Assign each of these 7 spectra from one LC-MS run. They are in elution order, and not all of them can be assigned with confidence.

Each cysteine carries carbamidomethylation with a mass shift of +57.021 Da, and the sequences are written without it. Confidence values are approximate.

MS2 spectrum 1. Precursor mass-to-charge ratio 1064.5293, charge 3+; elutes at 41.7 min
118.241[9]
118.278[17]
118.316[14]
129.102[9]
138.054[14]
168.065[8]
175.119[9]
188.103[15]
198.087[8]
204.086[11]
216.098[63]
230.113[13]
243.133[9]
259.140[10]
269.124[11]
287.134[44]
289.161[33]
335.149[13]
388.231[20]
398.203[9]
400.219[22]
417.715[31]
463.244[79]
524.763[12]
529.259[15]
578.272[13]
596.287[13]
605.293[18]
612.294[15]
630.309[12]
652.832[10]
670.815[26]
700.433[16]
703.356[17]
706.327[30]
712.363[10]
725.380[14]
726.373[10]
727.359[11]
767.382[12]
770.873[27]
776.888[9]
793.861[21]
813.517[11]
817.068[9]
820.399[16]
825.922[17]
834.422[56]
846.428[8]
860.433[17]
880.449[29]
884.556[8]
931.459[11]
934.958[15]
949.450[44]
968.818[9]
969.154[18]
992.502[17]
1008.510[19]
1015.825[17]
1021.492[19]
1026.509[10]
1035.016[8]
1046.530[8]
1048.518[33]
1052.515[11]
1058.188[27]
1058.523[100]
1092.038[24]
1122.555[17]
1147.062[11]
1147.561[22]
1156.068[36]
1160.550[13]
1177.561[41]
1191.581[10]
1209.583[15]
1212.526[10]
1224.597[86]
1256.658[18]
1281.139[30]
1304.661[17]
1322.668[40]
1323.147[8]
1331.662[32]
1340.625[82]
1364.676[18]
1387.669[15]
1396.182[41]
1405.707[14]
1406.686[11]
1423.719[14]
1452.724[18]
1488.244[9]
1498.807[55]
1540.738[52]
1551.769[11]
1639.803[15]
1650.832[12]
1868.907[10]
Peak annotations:
1058.523,prec-NH3+++
1224.597,y20++
1340.625,y10
463.244,y3
216.098,b2
834.422,y6
1540.738,y12
949.450,y7
287.134,b3
1396.182,y23++
1177.561,y9
1322.668,b12
1156.068,y19++
1048.518,y8
1331.662,y22++
417.715,y6++
706.327,y5
1281.139,y21++
880.449,b8
1058.188,prec-H2O+++
770.873,y12++
670.815,y10++
1092.038,y18++
1147.561,y19-NH3++
400.219,b4
1008.510,b9
1452.724,y24++
605.293,b11++
969.154,y24+++ isotope
1364.676,b24++
992.502,y25+++
825.922,b15++
860.433,b16-H2O++
1304.661,b12-H2O
703.356,b13-H2O++
1122.555,b10
820.399,y13++
1209.583,b11
188.103,a2
612.294,b6-H2O
934.958,y15++
1387.669,y23-NH3++
529.259,b5
1639.803,y13
725.380,b7-H2O
1423.719,b13
1405.707,b13-H2O
596.287,b11-H2O++
578.272,y4
230.113,internal-TQ
1650.832,b15
524.763,y8++
767.382,b14-H2O++
630.309,b6
1406.686,b13-NH3
727.359,y11++
1551.769,b14
1147.062,y19-H2O++
269.124,b3-H2O
1191.581,b11-H2O
1026.509,y17-NH3++
1868.907,y15
652.832,b12-H2O++
712.363,b13++
259.140,a3
243.133,internal-LE
129.102,y1-H2O
1488.244,y25++
968.818,y24+++
1323.147,y22-NH3++
1035.016,y17++
198.087,b2-H2O
Hits:
* NTALETLHQNSITQVSIYEVDKQDCRK at M+1 | 99%
Chemical formula: C134H220N40O48S | Calculated monoisotopic mass: 3189.5724 Da | Explained intensity: 81% | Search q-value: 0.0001

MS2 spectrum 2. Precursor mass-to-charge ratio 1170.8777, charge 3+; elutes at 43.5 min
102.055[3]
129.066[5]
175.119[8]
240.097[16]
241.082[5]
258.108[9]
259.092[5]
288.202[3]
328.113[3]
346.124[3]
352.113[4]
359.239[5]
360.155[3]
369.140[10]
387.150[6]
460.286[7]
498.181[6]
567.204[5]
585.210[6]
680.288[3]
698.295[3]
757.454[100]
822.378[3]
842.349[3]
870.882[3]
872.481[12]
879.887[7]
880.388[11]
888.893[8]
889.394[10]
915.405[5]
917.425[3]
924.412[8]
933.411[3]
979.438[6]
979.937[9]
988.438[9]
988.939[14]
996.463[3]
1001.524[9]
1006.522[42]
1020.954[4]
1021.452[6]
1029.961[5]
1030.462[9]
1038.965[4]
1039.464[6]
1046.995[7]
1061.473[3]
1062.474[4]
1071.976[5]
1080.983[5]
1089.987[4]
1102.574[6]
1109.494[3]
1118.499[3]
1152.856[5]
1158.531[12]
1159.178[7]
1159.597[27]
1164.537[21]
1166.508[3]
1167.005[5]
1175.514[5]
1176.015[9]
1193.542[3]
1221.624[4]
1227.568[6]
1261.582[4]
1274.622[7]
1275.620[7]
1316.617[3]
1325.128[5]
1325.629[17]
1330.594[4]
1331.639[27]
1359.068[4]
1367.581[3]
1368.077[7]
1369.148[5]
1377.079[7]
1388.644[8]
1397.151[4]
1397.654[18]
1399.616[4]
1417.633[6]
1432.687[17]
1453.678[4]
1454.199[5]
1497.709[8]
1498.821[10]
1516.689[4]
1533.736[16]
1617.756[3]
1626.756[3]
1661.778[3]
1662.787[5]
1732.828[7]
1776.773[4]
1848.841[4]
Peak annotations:
757.454,y7
1159.597,y11
1331.639,y13
1164.537,prec-H2O+++
1397.654,y27++
1432.687,y14
1325.629,y25++
240.097,b2-H2O
1533.736,y15
988.939,b18++
872.481,y8
880.388,b16-NH3++
369.140,b3-H2O
889.394,b16++ isotope
1030.462,b19-H2O++
1001.524,y9
979.937,b18-H2O++
1176.015,b22++
258.108,b2
888.893,b16++
924.412,b17++
175.119,y1
1388.644,y27-H2O++
1497.709,y29++
879.887,b16-H2O++
1275.620,y12 isotope
1368.077,b26-H2O++
1274.622,y12
1377.079,b26++
1046.995,y20++
460.286,y4
1039.464,b19++
387.150,b3
585.210,b5-H2O
1102.574,y10
1227.568,y23++
1417.633,b13
498.181,b4-H2O
1369.148,y26++
1175.514,b11-H2O
1167.005,b22-H2O++
915.405,b17-H2O++
241.082,b2-NH3
1662.787,y16
1080.983,b20-H2O++
359.239,y3
1454.199,y28++
259.092,internal-EE
1330.594,b12
1399.616,b13-H2O
1516.689,y15-NH3
1848.841,y18
1089.987,b20++
1776.773,b16
1661.778,b15
1626.756,y31++
360.155,internal-PFD
1193.542,b11
698.295,b6-H2O
1316.617,y25-H2O++
842.349,b8-H2O
102.055,a1
328.113,internal-EES-H2O
346.124,internal-EES
822.378,b15-H2O++
1109.494,b21-H2O++
1617.756,y31-H2O++
288.202,y2
1118.499,b21++
Hits:
* EQEESLGSPVHHSPFDAQ(+0.98)TTGDGTEDPSLTALR at M+1 | 50%
* EQEESLGSPVHHSPFDAQTTGDGTEDPSLTALR at M+2 | 35%
Either deamidation, or the instrument picked a heavier isotope.

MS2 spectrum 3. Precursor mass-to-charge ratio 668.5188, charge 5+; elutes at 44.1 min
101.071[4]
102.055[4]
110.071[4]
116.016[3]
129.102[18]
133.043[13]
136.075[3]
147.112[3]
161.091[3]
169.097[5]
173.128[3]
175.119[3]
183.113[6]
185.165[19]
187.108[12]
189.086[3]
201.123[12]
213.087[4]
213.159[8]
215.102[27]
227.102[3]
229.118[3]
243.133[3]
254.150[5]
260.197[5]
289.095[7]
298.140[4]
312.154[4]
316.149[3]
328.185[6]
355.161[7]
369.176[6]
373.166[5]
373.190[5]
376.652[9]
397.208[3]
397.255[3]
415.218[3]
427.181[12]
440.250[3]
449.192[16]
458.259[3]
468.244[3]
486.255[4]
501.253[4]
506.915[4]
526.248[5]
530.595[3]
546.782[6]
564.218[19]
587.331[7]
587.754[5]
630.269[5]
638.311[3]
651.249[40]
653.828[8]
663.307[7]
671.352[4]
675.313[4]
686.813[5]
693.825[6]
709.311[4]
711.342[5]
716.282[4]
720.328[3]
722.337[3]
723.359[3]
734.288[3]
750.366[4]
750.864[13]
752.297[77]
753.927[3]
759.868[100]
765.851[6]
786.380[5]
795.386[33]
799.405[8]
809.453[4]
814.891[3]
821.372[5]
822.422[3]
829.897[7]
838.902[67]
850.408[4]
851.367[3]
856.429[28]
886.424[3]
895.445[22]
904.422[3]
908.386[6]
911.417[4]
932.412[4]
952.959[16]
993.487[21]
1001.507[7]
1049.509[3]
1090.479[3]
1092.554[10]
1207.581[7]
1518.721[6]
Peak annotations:
752.297,y6
651.249,y5
185.165,a2
564.218,y4
449.192,y3
133.043,imm C(cam)
750.864,b13++ isotope
376.652,y6++
213.159,b2
1001.507,b9
693.825,b12++
908.386,y8
373.190,b3
750.366,b13++
850.408,b15++
101.071,imm Q
671.352,b6
102.055,imm E
175.119,y1
458.259,internal-KLES
814.891,b14++
734.288,y6-H2O
851.367,y7
Hits:
* VLCQGLKDSPCQLEALKLESCGVTSDNCR at M+1 | 99%
Chemical formula: C135H229N41O49S4 | Calculated monoisotopic mass: 3336.5571 Da | Explained intensity: 29% | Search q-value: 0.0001

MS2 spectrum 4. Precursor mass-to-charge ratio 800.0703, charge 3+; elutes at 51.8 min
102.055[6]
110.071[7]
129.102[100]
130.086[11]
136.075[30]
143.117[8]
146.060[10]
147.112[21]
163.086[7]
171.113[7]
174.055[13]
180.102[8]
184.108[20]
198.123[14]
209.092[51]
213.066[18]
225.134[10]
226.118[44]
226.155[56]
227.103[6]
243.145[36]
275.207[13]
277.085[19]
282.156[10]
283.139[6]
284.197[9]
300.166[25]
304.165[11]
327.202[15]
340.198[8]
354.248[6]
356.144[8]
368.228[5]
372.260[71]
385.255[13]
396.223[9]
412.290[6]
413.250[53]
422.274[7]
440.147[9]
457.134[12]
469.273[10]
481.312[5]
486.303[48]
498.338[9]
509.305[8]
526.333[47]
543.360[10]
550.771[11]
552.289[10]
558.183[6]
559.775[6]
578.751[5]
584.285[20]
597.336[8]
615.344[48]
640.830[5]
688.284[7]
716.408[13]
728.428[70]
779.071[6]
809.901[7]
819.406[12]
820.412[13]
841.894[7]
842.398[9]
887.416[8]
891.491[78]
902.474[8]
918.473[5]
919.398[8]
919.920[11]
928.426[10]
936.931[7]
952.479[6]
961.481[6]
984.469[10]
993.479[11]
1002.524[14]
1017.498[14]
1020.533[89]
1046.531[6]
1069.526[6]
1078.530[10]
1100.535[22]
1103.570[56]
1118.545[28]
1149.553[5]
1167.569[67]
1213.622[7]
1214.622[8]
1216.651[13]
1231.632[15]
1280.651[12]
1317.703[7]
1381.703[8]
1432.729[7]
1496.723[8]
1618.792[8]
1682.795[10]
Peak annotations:
129.102,y1-H2O
1020.533,y8
891.491,y7
372.260,y3
728.428,y6
1167.569,y9
226.155,internal-PK
1103.570,y9-CH4SO
413.250,b4
486.303,y4
615.344,y5
526.333,b5
226.118,b2-NH3
243.145,b2
136.075,imm Y
1118.545,b10
300.166,b3
1100.535,b10-H2O
147.112,y1
584.285,y9++
277.085,internal-M(+15.99)E
1231.632,b11
198.123,b4-H2O++
1002.524,y8-H2O
1017.498,b9
385.255,a4
1216.651,y10-CH4SO
275.207,y2
716.408,b6
1280.651,y10
130.086,y1-NH3
993.479,y16++
550.771,b10-H2O++
304.165,internal-IW(+3.99)
928.426,y15-NH3++
225.134,b2-H2O
1078.530,y18++
282.156,b3-H2O
984.469,y16-H2O++
552.289,y9-CH4SO++
1682.795,y14
469.273,y4-NH3
440.147,internal-M(+15.99)EY
396.223,b4-NH3
842.398,y14++ isotope
498.338,a5
284.197,internal-GII
509.305,b5-NH3
902.474,b8
1381.703,y11
340.198,internal-NPK
1214.622,b11-H2O isotope
1496.723,y12
597.336,y5-H2O
1618.792,y14-CH4SO
143.117,internal-GI-CO
809.901,y14-CH4SO++
171.113,internal-GI
841.894,y14++
1317.703,y11-CH4SO
1213.622,b11-H2O
936.931,y15++
1432.729,y12-CH4SO
412.290,internal-KGII
354.248,y3-H2O
1069.526,y18-H2O++
961.481,y16-CH4SO++
559.775,b10++
1046.531,y18-CH4SO++
283.139,b3-NH3
102.055,imm E
1149.553,y9-H2O
640.830,y10++
Hits:
* NKGIIW(+3.99)GEDTLM(+15.99)EYLENPKK | 90%
Chemical formula: C106H168N26O35S | Calculated monoisotopic mass: 2397.1886 Da | Precursor mass error: +0.2 ppm | Explained intensity: 84% | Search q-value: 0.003

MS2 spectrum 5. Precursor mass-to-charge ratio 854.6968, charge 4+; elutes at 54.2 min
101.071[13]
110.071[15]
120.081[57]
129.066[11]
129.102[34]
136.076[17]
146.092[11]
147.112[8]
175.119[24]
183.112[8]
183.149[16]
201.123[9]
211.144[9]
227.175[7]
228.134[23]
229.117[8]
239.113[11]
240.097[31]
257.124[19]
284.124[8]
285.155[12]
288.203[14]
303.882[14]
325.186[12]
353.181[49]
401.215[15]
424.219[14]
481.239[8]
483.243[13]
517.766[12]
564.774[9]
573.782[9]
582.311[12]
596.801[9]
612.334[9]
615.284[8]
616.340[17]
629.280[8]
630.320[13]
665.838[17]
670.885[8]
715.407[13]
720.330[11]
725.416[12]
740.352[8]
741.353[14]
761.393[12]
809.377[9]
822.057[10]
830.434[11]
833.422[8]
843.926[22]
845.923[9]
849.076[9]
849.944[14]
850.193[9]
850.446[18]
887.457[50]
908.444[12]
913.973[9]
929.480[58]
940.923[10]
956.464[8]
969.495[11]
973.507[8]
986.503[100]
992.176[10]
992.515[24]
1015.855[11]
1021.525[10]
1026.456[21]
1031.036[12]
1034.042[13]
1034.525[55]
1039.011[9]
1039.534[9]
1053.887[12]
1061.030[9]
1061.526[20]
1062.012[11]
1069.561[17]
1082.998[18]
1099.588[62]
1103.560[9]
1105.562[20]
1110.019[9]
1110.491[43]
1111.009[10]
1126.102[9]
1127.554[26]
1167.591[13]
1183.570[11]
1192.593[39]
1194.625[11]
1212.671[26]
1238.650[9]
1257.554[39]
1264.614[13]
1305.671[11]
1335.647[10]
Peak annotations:
986.503,y9
1099.588,y10
929.480,y8
353.181,b3-NH3
240.097,b2-NH3
1212.671,y11
992.515,y28+++ isotope
175.119,y1
843.926,b16-H2O++
257.124,b2
850.446,prec-NH3++++ isotope
1069.561,y20++
665.838,b13-H2O++
110.071,imm H
401.215,internal-LTW
424.219,b4-NH3
849.944,prec-H2O++++
1034.042,y19++
101.071,a1
630.320,b12-H2O++
761.393,y6
239.113,b2-H2O
1015.855,y29+++
1194.625,y22++
992.176,y28+++
573.782,b11-H2O++
1126.102,y21++
850.193,prec-NH3++++
809.377,b8-H2O
612.334,internal-PASDKL
284.124,internal-DPA
670.885,y12++
481.239,b5-NH3
Hits:
* QQLAGEAEISHLALQDPASDKLLGPAGLTWER at M+1 | 90%
Chemical formula: C150H240N42O49 | Calculated monoisotopic mass: 3413.7579 Da | Explained intensity: 40% | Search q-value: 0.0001

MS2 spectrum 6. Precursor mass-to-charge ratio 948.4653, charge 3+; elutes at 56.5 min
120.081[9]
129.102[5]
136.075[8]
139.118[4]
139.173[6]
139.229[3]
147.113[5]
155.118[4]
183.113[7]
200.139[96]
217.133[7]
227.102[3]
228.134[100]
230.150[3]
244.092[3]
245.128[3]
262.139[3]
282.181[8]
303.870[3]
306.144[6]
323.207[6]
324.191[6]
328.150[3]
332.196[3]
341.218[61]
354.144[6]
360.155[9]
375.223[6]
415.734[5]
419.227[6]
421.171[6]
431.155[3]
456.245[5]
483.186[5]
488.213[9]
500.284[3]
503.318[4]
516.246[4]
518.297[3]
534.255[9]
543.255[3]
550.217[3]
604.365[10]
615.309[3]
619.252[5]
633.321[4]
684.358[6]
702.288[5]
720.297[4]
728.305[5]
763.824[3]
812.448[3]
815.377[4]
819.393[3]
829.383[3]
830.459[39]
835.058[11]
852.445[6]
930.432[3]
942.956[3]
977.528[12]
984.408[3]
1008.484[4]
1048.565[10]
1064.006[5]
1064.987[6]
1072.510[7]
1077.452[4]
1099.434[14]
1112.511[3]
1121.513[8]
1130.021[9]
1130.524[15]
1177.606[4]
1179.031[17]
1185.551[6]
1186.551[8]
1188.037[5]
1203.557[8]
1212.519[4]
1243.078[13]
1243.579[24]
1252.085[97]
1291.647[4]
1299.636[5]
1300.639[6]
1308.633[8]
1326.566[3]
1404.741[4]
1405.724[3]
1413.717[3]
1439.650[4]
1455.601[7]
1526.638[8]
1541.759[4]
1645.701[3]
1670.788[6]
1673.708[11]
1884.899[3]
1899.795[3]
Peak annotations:
228.134,b2
1252.085,y21++
200.139,a2
341.218,b3
830.459,y7
1243.579,y21-NH3++
1130.524,y19++ isotope
1243.078,y21-H2O++
977.528,y8
835.058,y21+++
604.365,y5
1048.565,y9
488.213,internal-PFDQ
1130.021,y19++
360.155,internal-PFD
120.081,imm F
1203.557,y20++
1121.513,y19-NH3++
1308.633,y22++
217.133,internal-PF-CO
1072.510,y18++
684.358,internal-PETKLD
323.207,b3-H2O
1670.788,y14
324.191,b3-NH3
375.223,y3
129.102,y1-H2O
619.252,internal-PFDQM
415.734,y7++
456.245,internal-PETK
147.113,y1
1064.006,y18-NH3++
1404.741,y12
720.297,internal-PFDQMT
1177.606,y10
1439.650,b12
1291.647,y11
503.318,y4
1008.484,y17++
262.139,y2
244.092,internal-DQ
942.956,y16++
227.102,internal-PE
328.150,internal-PET
245.128,internal-PF
812.448,y7-H2O
230.150,internal-TK
Hits:
* NLIPFDQMTIEDLNEAFPETKLDK + a sodium ion in place of a proton (+21.982 Da) (site open) | 90%

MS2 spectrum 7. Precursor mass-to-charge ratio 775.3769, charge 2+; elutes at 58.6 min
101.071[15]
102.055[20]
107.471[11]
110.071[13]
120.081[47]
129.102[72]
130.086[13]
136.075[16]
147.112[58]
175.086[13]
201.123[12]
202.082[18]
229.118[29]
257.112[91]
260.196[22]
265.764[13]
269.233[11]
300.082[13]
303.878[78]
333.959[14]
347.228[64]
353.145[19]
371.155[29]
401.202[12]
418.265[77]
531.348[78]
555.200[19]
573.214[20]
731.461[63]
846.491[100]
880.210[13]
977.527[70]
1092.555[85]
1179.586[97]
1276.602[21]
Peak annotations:
846.491,y8
1179.586,y11
257.112,b2
1092.555,y10
531.348,y5
418.265,y4
129.102,y1-H2O
977.527,y9
347.228,y3
731.461,y7
147.112,y1
229.118,a2
371.155,b3
260.196,y2
1276.602,y12-NH3
573.214,b5
353.145,b3-H2O
555.200,b5-H2O
202.082,internal-NS
130.086,y1-NH3
201.123,internal-SI
Hits:
* (+27.99)-DLNSDMDSILASLK | 80%
* anything else | 20%

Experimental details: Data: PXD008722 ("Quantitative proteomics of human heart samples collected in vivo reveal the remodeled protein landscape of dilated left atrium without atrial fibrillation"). The specimen is from Homo sapiens. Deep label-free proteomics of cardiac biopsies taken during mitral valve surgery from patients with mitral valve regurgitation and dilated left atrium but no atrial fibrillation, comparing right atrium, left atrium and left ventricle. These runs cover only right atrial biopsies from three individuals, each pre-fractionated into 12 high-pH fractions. Recorded for this sample: material: right atrium biopsy; clinical group: mitral valve regurgitation; fraction: 11. The digestion used trypsin. The instrument in this experiment was Q Exactive; ions were fragmented by HCD.